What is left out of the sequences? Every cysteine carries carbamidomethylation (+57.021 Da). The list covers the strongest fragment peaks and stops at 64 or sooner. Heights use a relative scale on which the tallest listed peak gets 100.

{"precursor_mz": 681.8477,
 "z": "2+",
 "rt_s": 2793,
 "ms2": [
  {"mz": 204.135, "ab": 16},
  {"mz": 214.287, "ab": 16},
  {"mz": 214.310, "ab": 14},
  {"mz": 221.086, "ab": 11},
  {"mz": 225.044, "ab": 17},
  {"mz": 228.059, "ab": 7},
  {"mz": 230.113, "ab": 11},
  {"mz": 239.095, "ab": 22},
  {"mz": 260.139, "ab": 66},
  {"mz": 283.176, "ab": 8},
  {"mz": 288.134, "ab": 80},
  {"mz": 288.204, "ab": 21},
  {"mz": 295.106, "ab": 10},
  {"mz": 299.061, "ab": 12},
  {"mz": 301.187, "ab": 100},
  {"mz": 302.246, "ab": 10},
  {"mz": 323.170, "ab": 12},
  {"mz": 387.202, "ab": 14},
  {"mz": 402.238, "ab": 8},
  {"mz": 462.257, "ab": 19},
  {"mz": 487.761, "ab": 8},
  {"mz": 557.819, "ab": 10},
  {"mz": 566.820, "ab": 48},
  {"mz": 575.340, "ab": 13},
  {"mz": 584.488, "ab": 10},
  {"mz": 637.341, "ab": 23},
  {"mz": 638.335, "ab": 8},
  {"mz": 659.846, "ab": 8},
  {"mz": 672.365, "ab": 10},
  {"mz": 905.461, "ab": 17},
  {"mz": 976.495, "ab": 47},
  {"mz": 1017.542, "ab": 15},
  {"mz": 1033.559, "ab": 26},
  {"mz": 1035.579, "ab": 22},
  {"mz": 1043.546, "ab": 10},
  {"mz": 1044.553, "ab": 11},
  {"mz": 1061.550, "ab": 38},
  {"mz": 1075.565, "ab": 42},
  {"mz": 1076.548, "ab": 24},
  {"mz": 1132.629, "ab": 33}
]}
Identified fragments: 288.134 b2 | 260.139 a2 | 976.495 y8 | 1075.565 y9 | 462.257 y3 | 905.461 y7 | 387.202 b3 | 575.340 y4
Peptide matches:
* TWVASNEIK(+72.02)DK: 0.85
PTMs: lactylation on K9 | Elemental formula: C60H95N15O21 | Mass error: -1.4 ppm | Matched intensity: 33% | Organism: Homo sapiens | Order not fixed by the main ion series: T1-W2, S5-E7, K9-K11

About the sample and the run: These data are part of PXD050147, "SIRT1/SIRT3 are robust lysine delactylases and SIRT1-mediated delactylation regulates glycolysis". Derived from Homo sapiens. The study asks whether the sirtuins SIRT1 and SIRT3 remove lysine lactylation (Kla) and which proteins they target. Proteins from wild-type, SIRT1 knockout and SIRT3 knockout HepG2 cells were digested, and lactylated or acetylated peptides were enriched with pan-specific antibodies and quantified. Sample details: strain: HepG2; material: cells; health: hepatoblastoma; genotype: SIRT1 knockout; extract: lysine lactylation peptide enrichment (pan anti-Kla). Protease: trypsin. Measured on Q Exactive HF (HCD).